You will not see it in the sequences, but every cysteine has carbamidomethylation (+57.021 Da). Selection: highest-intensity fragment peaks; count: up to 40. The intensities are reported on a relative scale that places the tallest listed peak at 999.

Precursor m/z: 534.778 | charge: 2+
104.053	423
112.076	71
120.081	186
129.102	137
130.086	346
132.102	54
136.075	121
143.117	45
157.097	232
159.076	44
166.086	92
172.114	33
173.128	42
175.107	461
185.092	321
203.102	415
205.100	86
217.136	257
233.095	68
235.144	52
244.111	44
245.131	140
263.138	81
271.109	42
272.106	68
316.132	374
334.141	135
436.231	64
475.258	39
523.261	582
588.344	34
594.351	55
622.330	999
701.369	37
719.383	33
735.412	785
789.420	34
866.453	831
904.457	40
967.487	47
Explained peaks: 166.086 is y1 | 436.231 is y3 | 523.261 is y4 | 622.330 is y5 | 735.412 is y6 | 866.453 is y7 | 203.102 is b2 | 334.141 is b3 | 789.420 is b7 | 185.092 is b2-H2O | 316.132 is b3-H2O | 175.107 is a2 | 205.100 is int(TM-CO) | 217.136 is int(ML-CO) | 233.095 is int(TM) | 245.131 is int(ML) | 104.053 is immonium M | 120.081 is immonium F
Potential peptides:
#1 TTMLVSRNF [near certain, 99%]
Molecular formula: C46H77N13O14S
Share of listed intensity explained: 79%
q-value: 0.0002
Protein: Calcium/calmodulin-dependent protein kinase type II subunit gamma (CAMK2G, Q13555)
Organism: Homo sapiens

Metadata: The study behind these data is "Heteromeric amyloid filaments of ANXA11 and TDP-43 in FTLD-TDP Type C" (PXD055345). Organism of origin: Homo sapiens. Recorded for this sample: material: prefrontal cortex, sarkosyl-insoluble filament extract; clinical group: FTLD-TDP type C; extract: sarkosyl-insoluble, chymotrypsin digest; fraction: 1. The peptides come from proteins digested with chymotrypsin. Mass spectrometer: Q Exactive Plus. Fragmentation method: HCD.